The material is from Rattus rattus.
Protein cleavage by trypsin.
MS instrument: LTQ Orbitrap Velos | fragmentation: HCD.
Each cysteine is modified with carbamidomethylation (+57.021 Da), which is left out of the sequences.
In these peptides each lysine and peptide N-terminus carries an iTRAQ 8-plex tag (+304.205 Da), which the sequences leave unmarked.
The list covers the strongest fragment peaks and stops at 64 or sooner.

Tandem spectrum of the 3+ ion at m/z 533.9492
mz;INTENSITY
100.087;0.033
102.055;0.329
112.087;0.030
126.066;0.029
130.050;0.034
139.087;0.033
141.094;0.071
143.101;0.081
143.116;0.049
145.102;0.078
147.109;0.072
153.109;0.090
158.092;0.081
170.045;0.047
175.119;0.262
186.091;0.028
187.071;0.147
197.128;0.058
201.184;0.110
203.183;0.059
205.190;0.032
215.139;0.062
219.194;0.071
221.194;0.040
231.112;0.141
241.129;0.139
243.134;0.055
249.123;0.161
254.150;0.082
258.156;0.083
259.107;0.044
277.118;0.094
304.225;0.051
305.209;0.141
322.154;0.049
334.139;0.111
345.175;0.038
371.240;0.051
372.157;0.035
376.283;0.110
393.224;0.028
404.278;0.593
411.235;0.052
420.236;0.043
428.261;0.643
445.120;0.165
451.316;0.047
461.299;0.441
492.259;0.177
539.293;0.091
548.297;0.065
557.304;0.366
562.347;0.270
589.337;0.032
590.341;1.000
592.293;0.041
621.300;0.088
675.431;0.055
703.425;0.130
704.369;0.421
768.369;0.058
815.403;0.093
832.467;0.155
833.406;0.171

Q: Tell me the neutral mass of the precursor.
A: 1598.826 Da, from (m/z − 1.00728) × 3.

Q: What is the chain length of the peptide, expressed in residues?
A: 11 residues long.

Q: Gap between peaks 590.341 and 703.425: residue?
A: A difference of 113.084 is observed; it matches leucine or isoleucine (L/I), residue mass 113.084.

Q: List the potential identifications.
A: VGEIEFEGLM(+15.99)R - very high

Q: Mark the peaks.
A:
102.055 → Imm-E
112.087 → Imm-R-NH3
158.092 → y1-NH3
175.119 → y1
187.071 → int GE
215.139 → int EI-CO
243.134 → int EI
249.123 → int EF-CO
258.156 → y2-CH4SO
259.107 → int EF-H2O
277.118 → int EF
305.209 → cleaved tag
322.154 → y2
334.139 → int FEG
371.240 → y3-CH4SO
376.283 → a1
404.278 → b1
428.261 → y4-CH4SO
461.299 → b2
492.259 → y4
557.304 → y5-CH4SO
562.347 → a3
590.341 → b3
621.300 → y5
675.431 → a4
703.425 → b4
704.369 → y6-CH4SO
768.369 → y6
832.467 → b5
833.406 → y7-CH4SO